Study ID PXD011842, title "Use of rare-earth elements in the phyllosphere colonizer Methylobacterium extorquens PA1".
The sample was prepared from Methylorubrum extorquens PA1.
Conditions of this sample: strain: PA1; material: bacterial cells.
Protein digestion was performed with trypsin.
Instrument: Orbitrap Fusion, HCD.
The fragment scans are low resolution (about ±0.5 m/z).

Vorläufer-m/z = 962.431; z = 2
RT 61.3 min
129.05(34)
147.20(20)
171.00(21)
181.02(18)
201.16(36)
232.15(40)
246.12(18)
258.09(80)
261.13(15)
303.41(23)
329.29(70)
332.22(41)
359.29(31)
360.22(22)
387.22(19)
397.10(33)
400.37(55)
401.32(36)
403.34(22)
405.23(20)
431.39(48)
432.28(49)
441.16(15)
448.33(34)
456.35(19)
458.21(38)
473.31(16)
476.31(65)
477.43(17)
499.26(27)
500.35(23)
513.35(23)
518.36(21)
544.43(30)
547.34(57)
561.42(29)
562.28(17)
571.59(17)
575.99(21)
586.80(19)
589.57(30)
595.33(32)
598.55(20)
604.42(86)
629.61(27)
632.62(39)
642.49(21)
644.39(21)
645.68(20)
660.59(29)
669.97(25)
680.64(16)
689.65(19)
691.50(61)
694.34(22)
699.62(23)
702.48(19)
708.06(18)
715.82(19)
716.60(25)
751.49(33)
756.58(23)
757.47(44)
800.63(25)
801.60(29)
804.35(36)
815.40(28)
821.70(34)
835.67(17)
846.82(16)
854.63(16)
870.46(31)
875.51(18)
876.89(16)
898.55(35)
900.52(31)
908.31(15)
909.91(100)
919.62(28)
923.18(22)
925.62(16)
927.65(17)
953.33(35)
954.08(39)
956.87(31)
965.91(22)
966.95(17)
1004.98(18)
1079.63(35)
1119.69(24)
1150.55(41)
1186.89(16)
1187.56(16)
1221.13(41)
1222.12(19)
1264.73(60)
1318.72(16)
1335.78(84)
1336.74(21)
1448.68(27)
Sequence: AGEAFIANAC[+57.0215]DLSGDEAGR
Certainty: 99%
Elemental formula: C78H122N24O31S; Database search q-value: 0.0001; Source protein: DNA mismatch repair protein MutS (mutS, A0AAX3WD35); Protein positions: 638-656; Order not shown by the fragments: A1-G2, G18-R19
Explained peaks: [(604.42, "y6"), (1335.78, "y13"), (258.09, "b3"), (329.29, "b4"), (476.31, "b5"), (691.50, "y7"), (1264.73, "y12"), (547.34, "y5"), (432.28, "y4"), (757.47, "b8-NH3"), (1150.55, "y11"), (232.15, "y2"), (458.21, "b5-H2O"), (804.35, "y8"), (898.55, "y17^2"), (1079.63, "y10"), (953.33, "parent-H2O^2"), (129.05, "b2"), (589.57, "b6"), (561.42, "a6"), (660.59, "b7"), (919.62, "y9"), (1448.68, "y14"), (303.41, "y3"), (756.58, "b8-H2O"), (575.99, "y11^2"), (1336.74, "y13+i"), (642.49, "b7-H2O"), (477.43, "b5+i"), (1318.72, "y13-NH3")]